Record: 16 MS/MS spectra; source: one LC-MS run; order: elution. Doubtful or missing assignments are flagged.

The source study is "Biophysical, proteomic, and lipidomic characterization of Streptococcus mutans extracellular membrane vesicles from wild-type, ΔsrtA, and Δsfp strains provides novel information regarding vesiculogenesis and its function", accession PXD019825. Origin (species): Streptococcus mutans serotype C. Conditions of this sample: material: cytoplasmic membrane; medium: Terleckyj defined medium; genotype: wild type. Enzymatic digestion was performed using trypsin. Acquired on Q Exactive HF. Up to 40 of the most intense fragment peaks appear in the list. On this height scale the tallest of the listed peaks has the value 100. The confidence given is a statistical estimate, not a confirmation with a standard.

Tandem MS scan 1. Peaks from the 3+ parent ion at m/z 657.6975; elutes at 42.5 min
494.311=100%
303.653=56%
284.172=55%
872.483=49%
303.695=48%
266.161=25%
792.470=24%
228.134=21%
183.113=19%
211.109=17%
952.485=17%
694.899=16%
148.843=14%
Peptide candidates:
  NLEGYYFLQRLNTVLK | about even, 60%
  LNNEINRPINGQIPLHK via the M+1 peak | less likely, 20%
Assignments for the first candidate:
* 872.483 = y14++
* 228.134 = b2
* 211.109 = b2-NH3

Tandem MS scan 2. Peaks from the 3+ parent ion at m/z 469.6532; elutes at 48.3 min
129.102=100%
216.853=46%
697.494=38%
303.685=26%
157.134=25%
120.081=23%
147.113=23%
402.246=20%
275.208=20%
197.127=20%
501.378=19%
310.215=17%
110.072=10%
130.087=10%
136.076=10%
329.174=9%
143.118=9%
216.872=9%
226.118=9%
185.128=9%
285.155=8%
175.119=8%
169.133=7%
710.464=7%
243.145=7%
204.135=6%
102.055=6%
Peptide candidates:
  LAGLNKIPVIIKK | highly likely, 90%
PTMs: none; From protein: ParB/RepB/Spo0J family partition protein (IGS65_007605, A0AAX1K1B7); Protein's organism: Streptococcus mutans
Assignments:
* 147.113 = y1
* 275.208 = y2
* 501.378 = y4
* 697.494 = y6
* 185.128 = b2
* 710.464 = b7
* 129.102 = y1-H2O
* 130.087 = y1-NH3
* 157.134 = a2
* 285.155 = internal GLN
* 310.215 = internal IPV

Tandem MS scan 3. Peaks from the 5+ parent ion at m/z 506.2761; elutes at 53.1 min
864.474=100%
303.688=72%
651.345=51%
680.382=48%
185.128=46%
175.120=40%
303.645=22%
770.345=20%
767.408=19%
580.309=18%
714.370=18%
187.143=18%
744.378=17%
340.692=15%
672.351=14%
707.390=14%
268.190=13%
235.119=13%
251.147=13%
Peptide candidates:
  ALITNSIHHIIESPHPSPLSAHR | highly likely, 90%
PTMs: none; From protein: Uracil-DNA glycosylase (ung, Q8DTV8); Protein's organism: Streptococcus mutans
Assignments:
* 175.120 = y1
* 680.382 = y6
* 340.692 = y6++
* 767.408 = y7
* 864.474 = y8
* 714.370 = y13++
* 672.351 = y18+++
* 185.128 = b2
* 235.119 = internal PH
* 251.147 = internal IH

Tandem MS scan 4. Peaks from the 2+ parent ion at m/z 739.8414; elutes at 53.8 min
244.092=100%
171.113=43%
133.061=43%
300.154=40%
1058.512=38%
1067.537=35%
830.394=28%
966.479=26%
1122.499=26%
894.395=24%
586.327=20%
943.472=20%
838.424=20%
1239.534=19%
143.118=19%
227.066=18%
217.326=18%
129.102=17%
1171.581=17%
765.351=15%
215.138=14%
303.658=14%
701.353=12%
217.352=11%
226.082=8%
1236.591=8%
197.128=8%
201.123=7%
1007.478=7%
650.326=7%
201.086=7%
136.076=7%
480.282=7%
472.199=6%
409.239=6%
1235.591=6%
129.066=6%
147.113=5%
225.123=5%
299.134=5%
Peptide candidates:
  DQIDIEDM[Oxidation]GGTLR | almost certain, 99%
PTMs: oxidation on M8; From protein: CTP synthase (pyrG, Q8DWG1); Protein's organism: Streptococcus mutans
Assignments:
* 650.326 = y6
* 765.351 = y7
* 894.395 = y8
* 1007.478 = y9
* 1122.499 = y10
* 1235.591 = y11
* 244.092 = b2
* 472.199 = b4
* 586.327 = y6-CH4SO
* 701.353 = y7-CH4SO
* 830.394 = y8-CH4SO
* 1058.512 = y10-CH4SO
* 226.082 = b2-H2O
* 227.066 = b2-NH3
* 1236.591 = y11 13C
Probably mixed in: VAEITGAVSGDAYVK (2+, m/z 740.39): y1 147.113, b2 171.113, b3 300.154, y3 409.239, y4 480.282, y8 838.424, y10 966.479, y11 1067.537

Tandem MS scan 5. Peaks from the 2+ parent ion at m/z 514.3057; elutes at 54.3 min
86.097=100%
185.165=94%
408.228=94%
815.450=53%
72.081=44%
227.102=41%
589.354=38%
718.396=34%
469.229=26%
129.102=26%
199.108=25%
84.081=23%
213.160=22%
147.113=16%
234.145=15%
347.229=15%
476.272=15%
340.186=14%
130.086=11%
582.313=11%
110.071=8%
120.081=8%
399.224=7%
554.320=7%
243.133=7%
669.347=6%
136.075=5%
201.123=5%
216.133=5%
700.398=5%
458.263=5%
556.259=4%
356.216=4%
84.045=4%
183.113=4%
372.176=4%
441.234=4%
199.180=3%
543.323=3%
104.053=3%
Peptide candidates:
  LVPEIELSK | almost certain, 99%
PTMs: none; From protein: Endonuclease MutS2 (mutS2, Q8DSD1); Protein's organism: Streptococcus mutans
Assignments:
* 147.113 = y1
* 234.145 = y2
* 347.229 = y3
* 476.272 = y4
* 589.354 = y5
* 718.396 = y6
* 815.450 = y7
* 408.228 = y7++
* 213.160 = b2
* 129.102 = y1-H2O
* 130.086 = y1-NH3
* 216.133 = y2-H2O
* 458.263 = y4-H2O
* 399.224 = y7-H2O++
* 185.165 = a2
* 183.113 = internal LS-H2O
* 199.108 = internal PE-CO
* 201.123 = internal LS
* 227.102 = internal PE
* 243.133 = internal EI
* 340.186 = internal PEI
* 356.216 = internal IEL
* 372.176 = internal EIE
* 469.229 = internal PEIE
* 582.313 = internal PEIEL
* 669.347 = internal PEIELS
* 72.081 = imm(V)
* 84.045 = imm(E-H2O)
* 84.081 = imm(K-NH3)
* 86.097 = imm(L/I)

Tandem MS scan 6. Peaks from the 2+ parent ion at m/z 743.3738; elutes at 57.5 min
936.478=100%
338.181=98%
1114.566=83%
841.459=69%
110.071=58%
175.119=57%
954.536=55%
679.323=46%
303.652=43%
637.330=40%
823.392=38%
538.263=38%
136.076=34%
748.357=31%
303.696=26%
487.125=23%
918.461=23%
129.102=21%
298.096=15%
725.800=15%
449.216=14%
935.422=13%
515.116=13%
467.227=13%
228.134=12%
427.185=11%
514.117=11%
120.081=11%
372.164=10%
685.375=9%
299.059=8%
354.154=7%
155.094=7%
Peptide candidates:
  FSHC[Carbamidomethyl]LGVYYLAR | highly likely, 90%
PTMs: carbamidomethylation on C4; From protein: HD domain-containing protein (IGS65_004430, A0AAX1K4K8); Protein's organism: Streptococcus mutans
Assignments:
* 175.119 = y1
* 685.375 = y5
* 841.459 = y7
* 954.536 = y8
* 1114.566 = y9
* 372.164 = b3
* 354.154 = b3-H2O
* 110.071 = imm(H)
* 120.081 = imm(F)
* 136.076 = imm(Y)

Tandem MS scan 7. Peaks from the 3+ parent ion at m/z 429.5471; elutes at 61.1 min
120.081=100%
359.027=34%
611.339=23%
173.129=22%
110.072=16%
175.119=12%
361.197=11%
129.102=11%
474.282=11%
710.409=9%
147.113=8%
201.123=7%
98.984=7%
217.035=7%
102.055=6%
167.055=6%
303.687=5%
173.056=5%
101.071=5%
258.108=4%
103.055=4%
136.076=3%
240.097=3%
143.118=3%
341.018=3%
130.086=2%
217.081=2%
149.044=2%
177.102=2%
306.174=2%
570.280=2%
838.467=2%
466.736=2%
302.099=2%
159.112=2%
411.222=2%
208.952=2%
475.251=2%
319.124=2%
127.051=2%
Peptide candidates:
  FGDEQVHIWR | almost certain, 99%
PTMs: none; From protein: 2,3-bisphosphoglycerate-dependent phosphoglycerate mutase (gpmA, P59161); Protein's organism: Streptococcus mutans
Assignments:
* 175.119 = y1
* 361.197 = y2
* 474.282 = y3
* 611.339 = y4
* 306.174 = y4++
* 710.409 = y5
* 838.467 = y6
* 570.280 = y9++
* 411.222 = y6-NH3++
* 475.251 = y7-H2O++
* 177.102 = a2
* 173.056 = internal GD
* 240.097 = internal EQ-H2O
* 258.108 = internal EQ
* 302.099 = internal GDE
* 101.071 = imm(Q)
* 102.055 = imm(E)
* 110.072 = imm(H)
* 120.081 = imm(F)

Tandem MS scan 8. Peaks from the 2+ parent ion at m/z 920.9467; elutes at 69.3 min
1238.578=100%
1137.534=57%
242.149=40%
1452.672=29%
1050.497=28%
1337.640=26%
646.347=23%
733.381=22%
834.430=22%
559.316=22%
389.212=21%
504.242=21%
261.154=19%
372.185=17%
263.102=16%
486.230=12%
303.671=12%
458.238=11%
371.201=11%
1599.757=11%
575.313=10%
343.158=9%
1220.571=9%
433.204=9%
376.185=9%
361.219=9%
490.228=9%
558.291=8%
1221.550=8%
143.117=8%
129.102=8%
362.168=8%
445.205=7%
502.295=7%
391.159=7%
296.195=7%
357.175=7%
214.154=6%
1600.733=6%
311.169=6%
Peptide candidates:
  AGIFDVTSESTSSGLQNK | almost certain, 99%
PTMs: none; From protein: NCS2 family permease (IGS65_005830, A0AAX1K1M6); Protein's organism: Streptococcus mutans
Assignments:
* 261.154 = y2
* 502.295 = y4
* 559.316 = y5
* 646.347 = y6
* 733.381 = y7
* 834.430 = y8
* 1050.497 = y10
* 1137.534 = y11
* 1238.578 = y12
* 1337.640 = y13
* 1599.757 = y15
* 242.149 = b3
* 389.212 = b4
* 504.242 = b5
* 1452.672 = b15
* 129.102 = y1-H2O
* 372.185 = y3-NH3
* 1220.571 = y12-H2O
* 1221.550 = y12-NH3
* 371.201 = b4-H2O
* 486.230 = b5-H2O
* 214.154 = a3
* 361.219 = a4
* 263.102 = internal FD
* 362.168 = internal FDV
* 376.185 = internal IFD
* 433.204 = internal GIFD

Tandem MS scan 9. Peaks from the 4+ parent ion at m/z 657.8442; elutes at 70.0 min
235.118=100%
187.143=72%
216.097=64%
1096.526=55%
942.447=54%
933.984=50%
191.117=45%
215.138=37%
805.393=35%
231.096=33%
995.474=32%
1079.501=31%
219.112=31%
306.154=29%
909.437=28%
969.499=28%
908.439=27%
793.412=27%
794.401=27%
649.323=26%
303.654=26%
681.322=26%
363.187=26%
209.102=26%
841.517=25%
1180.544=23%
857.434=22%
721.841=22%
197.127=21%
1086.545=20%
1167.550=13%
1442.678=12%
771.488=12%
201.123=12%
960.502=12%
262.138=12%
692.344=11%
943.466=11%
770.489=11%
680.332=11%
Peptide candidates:
  ITELPHAPTILYVTHHAEEITDK | almost certain, 99%
PTMs: none; From protein: Putative ABC transporter ATP-binding protein (abcX, P72477); Protein's organism: Streptococcus mutans
Assignments:
* 262.138 = y2
* 363.187 = y3
* 805.393 = y7
* 942.447 = y8
* 1079.501 = y9
* 1180.544 = y10
* 1442.678 = y12
* 721.841 = y12++
* 933.984 = y16++
* 969.499 = y17++
* 692.344 = y18+++
* 1086.545 = y19++
* 215.138 = b2
* 960.502 = b9
* 197.127 = b2-H2O
* 187.143 = a2
* 306.154 = internal PHA

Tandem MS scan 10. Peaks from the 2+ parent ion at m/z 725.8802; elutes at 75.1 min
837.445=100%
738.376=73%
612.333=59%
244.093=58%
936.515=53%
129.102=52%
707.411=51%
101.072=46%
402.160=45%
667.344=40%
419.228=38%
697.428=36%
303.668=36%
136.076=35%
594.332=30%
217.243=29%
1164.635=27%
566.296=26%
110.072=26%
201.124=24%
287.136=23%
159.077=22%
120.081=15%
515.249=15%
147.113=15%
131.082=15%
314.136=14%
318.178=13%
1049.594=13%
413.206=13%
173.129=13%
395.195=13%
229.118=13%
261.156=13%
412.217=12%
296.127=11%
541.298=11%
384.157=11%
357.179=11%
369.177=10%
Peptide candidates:
  SAQDLVVATFTGNK | almost certain, 99%
PTMs: none; From protein: Nucleoid-associated protein SMU_394c (SMU_394c, Q8DVS3); Protein's organism: Streptococcus mutans
Assignments:
* 147.113 = y1
* 261.156 = y2
* 318.178 = y3
* 419.228 = y4
* 566.296 = y5
* 667.344 = y6
* 738.376 = y7
* 837.445 = y8
* 936.515 = y9
* 1049.594 = y10
* 1164.635 = y11
* 159.077 = b2
* 287.136 = b3
* 402.160 = b4
* 515.249 = b5
* 129.102 = y1-H2O
* 384.157 = b4-H2O
* 131.082 = a2
* 201.124 = internal DL-CO
* 229.118 = internal DL
* 244.093 = internal QD
* 357.179 = internal QDL
* 101.072 = imm(Q)
* 120.081 = imm(F)

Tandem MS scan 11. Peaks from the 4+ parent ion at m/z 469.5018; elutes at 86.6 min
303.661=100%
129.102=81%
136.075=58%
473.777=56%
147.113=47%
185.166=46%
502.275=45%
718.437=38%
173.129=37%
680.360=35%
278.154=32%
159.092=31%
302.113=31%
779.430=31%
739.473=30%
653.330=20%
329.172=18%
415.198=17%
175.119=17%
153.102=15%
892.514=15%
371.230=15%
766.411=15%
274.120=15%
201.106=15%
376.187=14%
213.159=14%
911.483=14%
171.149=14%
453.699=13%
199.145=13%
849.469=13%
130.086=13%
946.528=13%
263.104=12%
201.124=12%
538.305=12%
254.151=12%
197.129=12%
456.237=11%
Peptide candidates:
  KNHSISLMPTIDFLMK | highly likely, 90%
PTMs: none; From protein: tRNA (Adenosine(37)-N6)-threonylcarbamoyltransferase complex dimerization subunit type 1 TsaB (tsaB, A0AAX1K0E1); Protein's organism: Streptococcus mutans
Assignments:
* 147.113 = y1
* 278.154 = y2
* 538.305 = y4
* 653.330 = y5
* 766.411 = y6
* 911.483 = b8
* 456.237 = b8++
* 129.102 = y1-H2O
* 130.086 = y1-NH3
* 849.469 = y7-H2O

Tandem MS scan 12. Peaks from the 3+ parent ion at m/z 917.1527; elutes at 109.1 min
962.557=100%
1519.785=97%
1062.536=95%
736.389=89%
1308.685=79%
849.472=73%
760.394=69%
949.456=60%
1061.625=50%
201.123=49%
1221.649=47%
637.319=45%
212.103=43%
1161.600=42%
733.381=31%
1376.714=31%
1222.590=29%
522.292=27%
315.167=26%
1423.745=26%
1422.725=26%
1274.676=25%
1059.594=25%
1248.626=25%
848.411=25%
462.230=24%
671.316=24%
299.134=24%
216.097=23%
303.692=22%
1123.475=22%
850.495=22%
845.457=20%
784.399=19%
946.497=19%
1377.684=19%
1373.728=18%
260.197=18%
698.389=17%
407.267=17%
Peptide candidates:
  RSLVNQFTLSQVSQVITDSAISEAR | almost certain, 99%
PTMs: none; From protein: Lactose phosphotransferase system repressor (IGS65_005465, A0AAX1K0S1); Protein's organism: Streptococcus mutans
Assignments:
* 462.230 = y4
* 733.381 = y7
* 848.411 = y8
* 949.456 = y9
* 1062.536 = y10
* 1161.600 = y11
* 1376.714 = y13
* 698.389 = b6
* 845.457 = b7
* 946.497 = b8
* 1059.594 = b9
* 1274.676 = b11
* 1373.728 = b12
* 315.167 = y6-NH3++
Probably mixed in: SLNPNSC[Carbamidomethyl]VLIVDDFLK (2+, m/z 917.47): b2 201.123, y2 260.197, y4 522.292, y5 637.319, y6 736.389, y7 849.472, y10 1221.649, y11 1308.685, y12 1422.725

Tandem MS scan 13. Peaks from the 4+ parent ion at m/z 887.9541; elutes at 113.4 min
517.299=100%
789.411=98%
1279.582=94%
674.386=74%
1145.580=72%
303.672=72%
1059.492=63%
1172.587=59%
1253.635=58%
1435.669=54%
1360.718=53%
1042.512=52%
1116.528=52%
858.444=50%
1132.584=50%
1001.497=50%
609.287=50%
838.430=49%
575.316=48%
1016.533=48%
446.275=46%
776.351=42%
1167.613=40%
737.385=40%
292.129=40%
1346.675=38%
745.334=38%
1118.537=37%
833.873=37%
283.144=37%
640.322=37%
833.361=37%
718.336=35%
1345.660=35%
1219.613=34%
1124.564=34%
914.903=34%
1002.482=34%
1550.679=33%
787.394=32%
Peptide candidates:
  LTGTNEEISNILYQEQLELSKENLDVEATVR | highly likely, 90%
PTMs: none; From protein: Histidinol dehydrogenase (hisD, A0AAX1K428); Protein's organism: Streptococcus mutans
Assignments:
* 446.275 = y4
* 575.316 = y5
* 674.386 = y6
* 789.411 = y7
* 1016.533 = y9
* 1145.580 = y10
* 1360.718 = y12
* 737.385 = y13++
* 1132.584 = y19++
* 745.334 = b7
* 1059.492 = b10
* 1172.587 = b11
* 1042.512 = y18-NH3++

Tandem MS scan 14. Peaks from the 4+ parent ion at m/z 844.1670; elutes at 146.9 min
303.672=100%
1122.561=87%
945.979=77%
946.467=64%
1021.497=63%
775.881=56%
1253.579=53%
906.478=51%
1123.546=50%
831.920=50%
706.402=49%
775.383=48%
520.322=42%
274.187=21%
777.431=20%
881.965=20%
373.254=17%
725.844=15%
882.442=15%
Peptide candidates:
  TKEVEENRFPGYVLVEMVMTDEAWFVVR | highly likely, 90%
PTMs: none; From protein: Transcription termination/antitermination protein NusG (nusG, A0AAX1K2L3); Protein's organism: Streptococcus mutans
Assignments:
* 274.187 = y2
* 373.254 = y3
* 520.322 = y4
* 706.402 = y5
* 777.431 = y6
* 906.478 = y7
* 1021.497 = y8
* 1122.561 = y9
* 1253.579 = y10
* 725.844 = b12++
* 775.383 = b13++
* 831.920 = b14++
* 945.979 = b16++
* 775.881 = b13++ 13C

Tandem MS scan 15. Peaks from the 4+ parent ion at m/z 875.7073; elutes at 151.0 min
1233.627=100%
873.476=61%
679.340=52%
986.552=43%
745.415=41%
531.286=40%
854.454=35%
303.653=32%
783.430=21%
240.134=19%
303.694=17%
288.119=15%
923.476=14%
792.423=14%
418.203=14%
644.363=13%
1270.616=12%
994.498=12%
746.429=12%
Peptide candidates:
  ANLKAEGVAVSDDIQVGIMIEIPAAAMLADQFAK | about even, 60%
Assignments:
* 679.340 = y6
* 792.423 = y7
* 923.476 = y8
* 994.498 = y9
* 1233.627 = y12
* 783.430 = b8
* 1270.616 = b13
* 240.134 = internal PAA
Probably mixed in: TDAFMVDINDDSSDIIQTILNER (3+, m/z 875.75): b3 288.119, y3 418.203, y4 531.286, y6 745.415, y7 873.476

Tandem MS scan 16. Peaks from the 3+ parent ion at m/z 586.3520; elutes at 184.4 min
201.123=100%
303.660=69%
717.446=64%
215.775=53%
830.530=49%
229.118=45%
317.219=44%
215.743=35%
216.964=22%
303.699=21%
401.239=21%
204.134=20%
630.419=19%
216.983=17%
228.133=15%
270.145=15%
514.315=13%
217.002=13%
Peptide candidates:
  DLISGTLGGIISSLLLGK | highly likely, 90%
PTMs: none; From protein: DUF3137 domain-containing protein (IGS65_007945, A0AAX1K1G5); Protein's organism: Streptococcus mutans
Assignments:
* 204.134 = y2
* 317.219 = y3
* 630.419 = y6
* 717.446 = y7
* 830.530 = y8
* 229.118 = b2
* 201.123 = a2
* 228.133 = internal LGG
* 401.239 = internal IISS